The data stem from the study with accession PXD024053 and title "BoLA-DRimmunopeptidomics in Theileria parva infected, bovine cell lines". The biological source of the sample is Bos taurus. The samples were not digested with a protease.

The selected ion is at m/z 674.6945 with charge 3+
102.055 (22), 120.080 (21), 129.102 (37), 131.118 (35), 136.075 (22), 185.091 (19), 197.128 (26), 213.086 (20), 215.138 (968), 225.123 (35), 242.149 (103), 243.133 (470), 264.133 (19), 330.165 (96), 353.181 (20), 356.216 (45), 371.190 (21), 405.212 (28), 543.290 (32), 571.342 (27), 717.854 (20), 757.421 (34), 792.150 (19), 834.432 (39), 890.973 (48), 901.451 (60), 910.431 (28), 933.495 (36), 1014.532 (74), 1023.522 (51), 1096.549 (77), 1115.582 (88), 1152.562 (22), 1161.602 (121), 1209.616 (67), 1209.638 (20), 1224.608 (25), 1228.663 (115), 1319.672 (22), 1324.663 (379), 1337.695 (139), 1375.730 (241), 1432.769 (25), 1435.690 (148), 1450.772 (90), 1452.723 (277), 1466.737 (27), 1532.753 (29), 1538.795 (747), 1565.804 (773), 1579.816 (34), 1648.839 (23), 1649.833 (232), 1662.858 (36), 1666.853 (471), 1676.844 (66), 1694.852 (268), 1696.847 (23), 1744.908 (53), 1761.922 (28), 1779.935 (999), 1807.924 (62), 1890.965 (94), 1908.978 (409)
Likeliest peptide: LELQYFISRDWKLDPV
Probability: 0.99
Modified residues: none
Formula: C96H144N22O26
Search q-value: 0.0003
Source protein: Golgi apparatus protein 1 (GLG1, A0AAA9SE43)
Residues: 581-596
Precursor neutral mass: 2021.062 Da
What each peak is: 215.138 is y2, 330.165 is y3, 571.342 is y5, 757.421 is y6, 1115.582 is y9, 1228.663 is y10, 1375.730 is y11, 1538.795 is y12, 1666.853 is y13, 1779.935 is y14, 1908.978 is y15, 243.133 is b2, 356.216 is b3, 1579.816 is b12, 1807.924 is b14, 197.128 is y2-H2O, 1648.839 is y13-H2O, 1649.833 is y13-NH3, 1761.922 is y14-H2O, 1890.965 is y15-H2O, 225.123 is b2-H2O, 717.854 is b11-NH3++, 185.091 is internal DP-CO, 213.086 is internal DP, 242.149 is internal LQ, 353.181 is internal ELQ-H2O, 371.190 is internal ELQ, 405.212 is internal LQY, 543.290 is internal DWKL, 102.055 is immonium E, 120.080 is immonium F, 136.075 is immonium Y